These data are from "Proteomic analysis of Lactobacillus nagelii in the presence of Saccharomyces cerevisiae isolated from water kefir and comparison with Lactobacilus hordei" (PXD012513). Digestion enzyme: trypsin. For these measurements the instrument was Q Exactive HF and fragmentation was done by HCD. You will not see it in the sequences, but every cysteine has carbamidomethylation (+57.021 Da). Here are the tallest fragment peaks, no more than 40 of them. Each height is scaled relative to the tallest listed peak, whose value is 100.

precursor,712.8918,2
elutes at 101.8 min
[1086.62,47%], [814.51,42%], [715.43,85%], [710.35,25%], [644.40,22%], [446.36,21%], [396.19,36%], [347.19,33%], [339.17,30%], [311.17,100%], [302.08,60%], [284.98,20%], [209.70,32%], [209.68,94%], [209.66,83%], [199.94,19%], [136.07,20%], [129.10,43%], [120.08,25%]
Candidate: [Gln->pyro-Glu]-QAGVGSQVAALIAEK [probable, 90%]
Calculated monoisotopic mass: 1423.7671 Da; Mass error: +1.4 ppm; Matched intensity: 55%; Bonds covered: 6 of 14; Residues whose order the peaks leave open: Q1-V4, S6-Q7, A10-I12, A13-K15
Explained peaks:
- 129.10: y1-H2O
- 311.17: a4
- 339.17: b4
- 347.19: y3
- 396.19: b5
- 644.40: y6
- 710.35: b8
- 715.43: y7
- 814.51: y8
- 1086.62: y11